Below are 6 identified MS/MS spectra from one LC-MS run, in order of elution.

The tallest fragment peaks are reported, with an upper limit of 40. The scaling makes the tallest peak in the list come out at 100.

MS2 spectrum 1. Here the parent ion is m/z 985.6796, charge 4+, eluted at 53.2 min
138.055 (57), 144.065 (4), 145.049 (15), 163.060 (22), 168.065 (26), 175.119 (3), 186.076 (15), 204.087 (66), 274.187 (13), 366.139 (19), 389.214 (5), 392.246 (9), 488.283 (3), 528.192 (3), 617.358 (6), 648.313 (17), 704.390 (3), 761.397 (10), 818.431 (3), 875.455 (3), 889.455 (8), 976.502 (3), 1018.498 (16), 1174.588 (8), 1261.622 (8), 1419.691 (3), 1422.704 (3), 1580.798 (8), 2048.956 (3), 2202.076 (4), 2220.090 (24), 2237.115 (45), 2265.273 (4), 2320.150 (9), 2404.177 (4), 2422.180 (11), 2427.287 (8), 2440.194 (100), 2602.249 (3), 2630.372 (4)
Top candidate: [TMTpro]-SPQSNGTSGVEQIC[Carbamidomethyl]VDVR, glycosylated (about 1703 Da of glycan, composition uncertain) [probable]
Assigned peaks:
138.055	HexNAc fragment
144.065	HexNAc fragment
168.065	HexNAc-2H2O
175.119	y1
186.076	HexNAc-H2O
204.087	HexNAc
274.187	y2
366.139	HexHexNAc
389.214	y3
392.246	b1
488.283	y4
528.192	Hex2HexNAc
617.358	b3
648.313	y5
704.390	b4
761.397	y6
818.431	b5
875.455	b6
889.455	y7
976.502	b7
1018.498	y8
1174.588	y10
1261.622	y11
1419.691	y13
2237.115	Y0
2440.194	Y1

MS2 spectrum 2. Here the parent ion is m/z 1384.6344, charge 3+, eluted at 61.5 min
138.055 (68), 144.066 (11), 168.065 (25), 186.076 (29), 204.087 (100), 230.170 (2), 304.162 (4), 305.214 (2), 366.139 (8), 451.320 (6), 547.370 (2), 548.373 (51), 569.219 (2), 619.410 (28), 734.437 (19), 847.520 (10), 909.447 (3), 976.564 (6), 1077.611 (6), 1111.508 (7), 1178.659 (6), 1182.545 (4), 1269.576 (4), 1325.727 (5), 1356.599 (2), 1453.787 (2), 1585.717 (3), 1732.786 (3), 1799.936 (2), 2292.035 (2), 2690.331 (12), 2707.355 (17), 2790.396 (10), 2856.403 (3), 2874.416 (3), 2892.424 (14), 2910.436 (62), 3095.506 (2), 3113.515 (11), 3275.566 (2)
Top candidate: [TMTpro]-GTNESDASSTQFTTEIDAPK[TMTpro] carrying about 1445 Da of N-glycan of unsettled composition [probable]
Assigned peaks:
138.055	HexNAc fragment
144.066	HexNAc fragment
168.065	HexNAc-2H2O
186.076	HexNAc-H2O
204.087	HexNAc
305.214	intact tag
366.139	HexHexNAc
451.320	y1
548.373	y2
619.410	y3
734.437	y4
847.520	y5
976.564	y6
1077.611	y7
1178.659	y8
1325.727	y9
1453.787	y10
1799.936	y14
2707.355	Y0
2910.436	Y1
3113.515	Y2
3275.566	Y3

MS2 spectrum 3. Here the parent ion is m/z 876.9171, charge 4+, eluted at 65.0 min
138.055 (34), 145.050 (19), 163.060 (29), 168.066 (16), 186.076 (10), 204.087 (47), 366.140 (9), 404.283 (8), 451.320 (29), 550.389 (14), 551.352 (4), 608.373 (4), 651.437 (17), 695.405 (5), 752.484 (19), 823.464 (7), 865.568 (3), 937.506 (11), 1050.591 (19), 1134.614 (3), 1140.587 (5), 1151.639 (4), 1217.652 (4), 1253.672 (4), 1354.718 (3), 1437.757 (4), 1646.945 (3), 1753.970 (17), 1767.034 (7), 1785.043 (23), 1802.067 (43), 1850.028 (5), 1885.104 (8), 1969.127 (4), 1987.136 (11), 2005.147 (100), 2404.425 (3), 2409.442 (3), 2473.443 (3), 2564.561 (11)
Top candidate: [TMTpro]-VFGSQN[Glycan:HexNAc2Hex8]LTTVK[TMTpro] [probable]
Modifications: a TMTpro tag on the N-terminus, an N-glycan of composition HexNAc2Hex8 on N6 and a TMTpro tag on K11 | Bond coverage: 10 of 10 | Source protein: Hypoxia up-regulated protein 1 (Hyou1, Q63617) | Position in protein: 510-520 | Order taken from the database: none
Assigned peaks:
138.055	HexNAc fragment
168.066	HexNAc-2H2O
186.076	HexNAc-H2O
204.087	HexNAc
366.140	HexHexNAc
404.283	b1
451.320	y1
550.389	y2
551.352	b2
608.373	b3
651.437	y3
695.405	b4
752.484	y4
823.464	b5
865.568	y5
937.506	b6
1050.591	b7
1134.614	b8-NH3
1151.639	b8
1802.067	Y0
2005.147	Y1

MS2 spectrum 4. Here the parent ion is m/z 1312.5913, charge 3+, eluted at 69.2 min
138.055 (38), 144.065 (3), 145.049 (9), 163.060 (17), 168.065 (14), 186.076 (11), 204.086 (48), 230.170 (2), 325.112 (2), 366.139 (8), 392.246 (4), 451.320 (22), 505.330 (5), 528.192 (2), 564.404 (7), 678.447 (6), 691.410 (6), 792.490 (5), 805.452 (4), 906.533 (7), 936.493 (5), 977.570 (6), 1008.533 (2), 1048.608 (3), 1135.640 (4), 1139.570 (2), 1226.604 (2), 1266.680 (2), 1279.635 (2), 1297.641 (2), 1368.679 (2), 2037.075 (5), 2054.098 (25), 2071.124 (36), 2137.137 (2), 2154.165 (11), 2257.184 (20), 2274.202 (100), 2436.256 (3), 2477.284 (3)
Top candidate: [TMTpro]-SLWN[Glycan:HexNAc2Hex9]MSAANNNIK[TMTpro] [probable]
Modifications: a TMTpro tag on the N-terminus, an N-glycan of composition HexNAc2Hex9 on N4 and a TMTpro tag on K13 | Bond coverage: 12 of 12 | Order taken from the database: none
Assigned peaks:
138.055	HexNAc fragment
144.065	HexNAc fragment
168.065	HexNAc-2H2O
186.076	HexNAc-H2O
204.086	HexNAc
366.139	HexHexNAc
392.246	b1
451.320	y1
505.330	b2
528.192	Hex2HexNAc
564.404	y2
678.447	y3
691.410	b3
792.490	y4
805.452	b4
906.533	y5
936.493	b5
977.570	y6
1048.608	y7
1135.640	y8
1266.680	y9
1279.635	b9
2071.124	Y0
2274.202	Y1
2477.284	Y2

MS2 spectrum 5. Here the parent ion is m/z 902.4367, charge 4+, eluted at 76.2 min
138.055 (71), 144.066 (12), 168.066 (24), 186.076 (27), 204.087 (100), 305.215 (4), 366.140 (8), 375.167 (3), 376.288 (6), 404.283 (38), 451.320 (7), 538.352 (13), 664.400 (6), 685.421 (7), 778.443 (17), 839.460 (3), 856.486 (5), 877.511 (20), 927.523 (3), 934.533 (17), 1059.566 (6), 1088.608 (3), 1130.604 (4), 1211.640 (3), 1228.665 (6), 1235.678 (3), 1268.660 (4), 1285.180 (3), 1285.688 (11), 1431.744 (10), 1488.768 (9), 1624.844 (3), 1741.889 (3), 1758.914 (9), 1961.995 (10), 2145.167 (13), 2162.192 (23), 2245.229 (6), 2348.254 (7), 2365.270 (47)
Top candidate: [TMTpro]-VPYNVGPGFAGNFSK[TMTpro] plus an N-glycan near 1445 Da; its composition is open [probable]
Assigned peaks:
138.055	HexNAc fragment
144.066	HexNAc fragment
168.066	HexNAc-2H2O
186.076	HexNAc-H2O
204.087	HexNAc
305.215	intact tag
366.140	HexHexNAc
375.167	internal PYN
376.288	a1
404.283	b1
451.320	y1
538.352	y2
664.400	b3
685.421	y3
778.443	b4
839.460	y5-NH3
856.486	y5
877.511	b5
927.523	y6
934.533	b6
1088.608	b8
1211.640	y9-NH3
1228.665	y9
1235.678	b9
1268.660	y10-NH3
1285.688	y10
1624.844	b13
1741.889	y14-NH3
1758.914	y14
2162.192	Y0
2365.270	Y1

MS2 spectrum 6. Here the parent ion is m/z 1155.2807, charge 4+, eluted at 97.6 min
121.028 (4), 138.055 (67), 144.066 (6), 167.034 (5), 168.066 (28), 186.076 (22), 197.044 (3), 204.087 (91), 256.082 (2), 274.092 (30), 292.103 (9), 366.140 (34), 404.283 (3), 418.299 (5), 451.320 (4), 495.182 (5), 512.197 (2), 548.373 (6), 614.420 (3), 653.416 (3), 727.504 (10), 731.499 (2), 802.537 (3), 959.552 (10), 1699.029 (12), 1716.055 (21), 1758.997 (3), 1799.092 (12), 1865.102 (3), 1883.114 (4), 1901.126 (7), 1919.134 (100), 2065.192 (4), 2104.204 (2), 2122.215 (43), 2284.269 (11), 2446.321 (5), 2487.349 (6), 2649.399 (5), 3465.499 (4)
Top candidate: [TMTpro]-VLTLANFTTK[TMTpro] with an N-glycan of about 2902 Da, composition not settled [probable]
Assigned peaks:
138.055	HexNAc fragment
144.066	HexNAc fragment
168.066	HexNAc-2H2O
186.076	HexNAc-H2O
204.087	HexNAc
274.092	NeuAc-H2O
292.103	NeuAc
366.140	HexHexNAc
404.283	b1
451.320	y1
653.416	y3
731.499	b4
802.537	b5
1716.055	Y0
1919.134	Y1
2122.215	Y2
2284.269	Y3
2446.321	Y4

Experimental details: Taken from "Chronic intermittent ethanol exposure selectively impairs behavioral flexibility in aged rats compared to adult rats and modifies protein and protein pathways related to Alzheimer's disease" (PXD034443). Sample organism: Rattus norvegicus. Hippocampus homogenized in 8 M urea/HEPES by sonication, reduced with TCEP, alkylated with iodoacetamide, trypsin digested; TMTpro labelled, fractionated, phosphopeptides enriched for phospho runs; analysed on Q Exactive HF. Recorded for this sample: material: hippocampus; time: young adult (8 weeks old at start); tmt mix: ethanol gavage and water gavage rats; fraction: 12. Enzyme used for proteolysis: trypsin. Acquisition was done on Q Exactive HF.